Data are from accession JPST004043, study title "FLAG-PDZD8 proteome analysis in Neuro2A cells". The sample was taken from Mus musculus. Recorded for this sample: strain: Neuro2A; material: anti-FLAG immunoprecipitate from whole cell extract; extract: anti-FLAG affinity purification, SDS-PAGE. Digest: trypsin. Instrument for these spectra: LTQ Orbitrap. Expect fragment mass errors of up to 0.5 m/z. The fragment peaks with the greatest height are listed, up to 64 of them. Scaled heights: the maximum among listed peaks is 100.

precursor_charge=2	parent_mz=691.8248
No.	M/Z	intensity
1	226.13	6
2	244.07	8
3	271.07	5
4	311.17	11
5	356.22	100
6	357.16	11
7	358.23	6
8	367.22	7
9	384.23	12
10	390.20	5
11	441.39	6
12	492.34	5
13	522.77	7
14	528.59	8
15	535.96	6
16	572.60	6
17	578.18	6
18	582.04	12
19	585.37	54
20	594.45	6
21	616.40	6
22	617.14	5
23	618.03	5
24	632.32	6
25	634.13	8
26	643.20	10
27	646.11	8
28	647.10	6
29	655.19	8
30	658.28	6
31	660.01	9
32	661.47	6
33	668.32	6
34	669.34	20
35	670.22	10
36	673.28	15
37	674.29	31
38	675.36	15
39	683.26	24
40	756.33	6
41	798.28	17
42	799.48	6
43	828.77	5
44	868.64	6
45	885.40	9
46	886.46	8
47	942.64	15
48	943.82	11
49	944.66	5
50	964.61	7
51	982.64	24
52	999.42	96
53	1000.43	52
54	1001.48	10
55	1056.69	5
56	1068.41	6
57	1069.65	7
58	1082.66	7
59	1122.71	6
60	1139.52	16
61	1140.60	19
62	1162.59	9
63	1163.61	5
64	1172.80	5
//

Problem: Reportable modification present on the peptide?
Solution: Yes. The peptide carries the following: carbamidomethylation on the N-terminus.

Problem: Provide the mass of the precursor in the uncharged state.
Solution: The expression (m/z − 1.00728) × 2 evaluates to 1381.635 Da.

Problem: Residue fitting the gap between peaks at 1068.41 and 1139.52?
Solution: Between the peaks lies a gap of 71.11, matching alanine (A), for which the residue mass is 71.04.

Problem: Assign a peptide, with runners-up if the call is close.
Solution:
1. (+57.02)-YYGGGNEGGRAPK (good)

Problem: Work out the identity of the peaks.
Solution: 226.13 is y2-H2O+ | 244.07 is y2+ | 356.22 is a2+ | 384.23 is b2+ | 582.04 is y12++ | 585.37 is y6+ | 669.34 is b6+ | 670.22 is b6+ iso1 | 798.28 is b7+ | 885.40 is y9+ | 942.64 is y10+ | 943.82 is y10+ iso1 | 999.42 is y11+ | 1000.43 is y11+ iso1 | 1068.41 is b10+ | 1139.52 is b11+ | 1162.59 is y12+ | 1163.61 is y12+ iso1

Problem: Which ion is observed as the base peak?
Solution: Peak at m/z 356.22, assigned a2+: the first 2 residues (YY), charge 1+, minus CO.

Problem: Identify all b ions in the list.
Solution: b2, b6, b7, b10 and b11.

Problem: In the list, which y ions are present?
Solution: y2, y6, y9, y10, y11 and y12.